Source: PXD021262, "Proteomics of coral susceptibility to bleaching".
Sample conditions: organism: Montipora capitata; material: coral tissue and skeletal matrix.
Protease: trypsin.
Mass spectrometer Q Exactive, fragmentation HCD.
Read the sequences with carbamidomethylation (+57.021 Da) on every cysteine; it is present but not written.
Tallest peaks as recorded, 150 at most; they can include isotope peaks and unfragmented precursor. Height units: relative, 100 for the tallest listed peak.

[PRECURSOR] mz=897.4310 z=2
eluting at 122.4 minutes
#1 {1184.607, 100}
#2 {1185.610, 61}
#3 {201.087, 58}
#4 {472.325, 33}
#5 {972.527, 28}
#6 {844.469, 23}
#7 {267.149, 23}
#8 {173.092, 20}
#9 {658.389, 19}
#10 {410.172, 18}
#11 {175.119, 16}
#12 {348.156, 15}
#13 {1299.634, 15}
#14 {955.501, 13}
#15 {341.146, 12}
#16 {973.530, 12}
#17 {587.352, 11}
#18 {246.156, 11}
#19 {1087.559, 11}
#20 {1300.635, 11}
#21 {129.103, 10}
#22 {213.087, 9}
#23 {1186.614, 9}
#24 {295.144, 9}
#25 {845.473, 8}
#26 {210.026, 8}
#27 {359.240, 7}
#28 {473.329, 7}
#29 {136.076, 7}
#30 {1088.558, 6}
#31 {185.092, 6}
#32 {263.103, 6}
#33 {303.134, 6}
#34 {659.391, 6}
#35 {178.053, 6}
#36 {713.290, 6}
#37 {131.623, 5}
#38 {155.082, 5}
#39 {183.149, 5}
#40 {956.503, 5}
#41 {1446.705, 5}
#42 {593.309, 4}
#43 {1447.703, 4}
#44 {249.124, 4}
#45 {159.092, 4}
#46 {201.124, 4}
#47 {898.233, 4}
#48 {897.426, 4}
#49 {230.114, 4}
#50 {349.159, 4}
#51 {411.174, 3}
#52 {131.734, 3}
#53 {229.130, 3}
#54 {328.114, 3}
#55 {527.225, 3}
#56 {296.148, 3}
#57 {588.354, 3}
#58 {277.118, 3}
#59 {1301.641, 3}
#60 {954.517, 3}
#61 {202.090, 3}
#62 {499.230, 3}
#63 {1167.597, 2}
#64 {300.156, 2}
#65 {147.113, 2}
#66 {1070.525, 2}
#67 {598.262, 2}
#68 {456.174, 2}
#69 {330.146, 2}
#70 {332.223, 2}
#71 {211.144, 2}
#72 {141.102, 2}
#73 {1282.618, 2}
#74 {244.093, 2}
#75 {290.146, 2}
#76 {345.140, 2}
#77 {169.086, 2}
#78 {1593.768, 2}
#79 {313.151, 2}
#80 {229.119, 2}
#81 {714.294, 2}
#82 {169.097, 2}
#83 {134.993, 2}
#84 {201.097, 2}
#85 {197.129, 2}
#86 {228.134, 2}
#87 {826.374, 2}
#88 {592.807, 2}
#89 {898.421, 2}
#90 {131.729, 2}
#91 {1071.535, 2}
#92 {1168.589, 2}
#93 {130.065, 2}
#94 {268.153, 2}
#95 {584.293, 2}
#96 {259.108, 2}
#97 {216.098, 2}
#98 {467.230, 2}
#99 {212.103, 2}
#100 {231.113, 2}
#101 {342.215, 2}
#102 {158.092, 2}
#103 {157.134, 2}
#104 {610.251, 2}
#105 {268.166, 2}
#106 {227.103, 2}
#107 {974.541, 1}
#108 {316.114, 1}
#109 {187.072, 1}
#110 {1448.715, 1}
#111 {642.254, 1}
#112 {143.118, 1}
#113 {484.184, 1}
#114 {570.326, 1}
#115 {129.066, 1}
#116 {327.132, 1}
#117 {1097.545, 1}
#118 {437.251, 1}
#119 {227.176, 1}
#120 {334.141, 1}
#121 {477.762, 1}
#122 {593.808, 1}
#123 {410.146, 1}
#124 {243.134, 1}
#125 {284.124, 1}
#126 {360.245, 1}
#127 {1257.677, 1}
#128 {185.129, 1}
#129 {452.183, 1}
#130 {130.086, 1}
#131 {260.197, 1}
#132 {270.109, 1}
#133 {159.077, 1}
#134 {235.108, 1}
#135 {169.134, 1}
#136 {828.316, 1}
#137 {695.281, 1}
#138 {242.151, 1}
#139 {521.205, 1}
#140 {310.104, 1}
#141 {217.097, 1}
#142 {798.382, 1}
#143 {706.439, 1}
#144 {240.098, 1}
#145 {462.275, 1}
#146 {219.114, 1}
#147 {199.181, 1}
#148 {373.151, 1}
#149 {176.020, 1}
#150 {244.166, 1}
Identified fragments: {"175.119": "y1", "246.156": "y2", "359.240": "y3", "472.325": "y4", "587.352": "y5", "658.389": "y6", "844.469": "y7", "1299.634": "y11", "1446.705": "y12", "1593.768": "y13", "201.087": "b2", "348.156": "b3", "158.092": "y1-NH3", "229.130": "y2-NH3", "342.215": "y3-NH3", "570.326": "y5-NH3", "955.501": "y8-H2O", "1070.525": "y9-H2O", "584.293": "y10-H2O 2+", "1282.618": "y11-NH3", "330.146": "b3-H2O", "173.092": "a2", "897.426": "precursor 2+", "157.134": "int. IA-CO", "159.077": "int. AD-CO", "185.092": "int. PD-CO", "185.129": "int. IA", "187.072": "int. AD", "199.181": "int. LI-CO", "201.124": "int. DL-CO", "212.103": "int. NP", "213.087": "int. PD", "227.176": "int. LI", "229.119": "int. DL", "249.124": "int. EF-CO", "259.108": "int. EF-H2O", "267.149": "int. FF-CO", "277.118": "int. EF", "295.144": "int. FF", "300.156": "int. ADL", "327.132": "int. NPD", "373.151": "int. WAD", "456.174": "int. NPDE", "159.092": "imm. W", "202.090": "b2 13C", "268.153": "int. FF-CO 13C", "296.148": "int. FF 13C", "349.159": "b3 13C", "360.245": "y3 13C", "473.329": "y4 13C", "588.354": "y5 13C", "659.391": "y6 13C", "845.473": "y7 13C", "956.503": "y8-H2O 13C", "1071.535": "y9-H2O 13C", "1300.635": "y11 13C", "1301.641": "y11 13C2", "1447.703": "y12 13C", "1448.715": "y12 13C2"}
Top hit: AEFFNPDEWADLIAR
Match confidence: 99%
Also possible: n/a
Formula: C83H116N20O25; Theoretical neutral mass: 1792.8420 Da; Cleavages seen: 10 of 14; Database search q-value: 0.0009; Precursor neutral mass: 1792.847 Da; Residues whose order the peaks leave open: A1-E2, N5-E8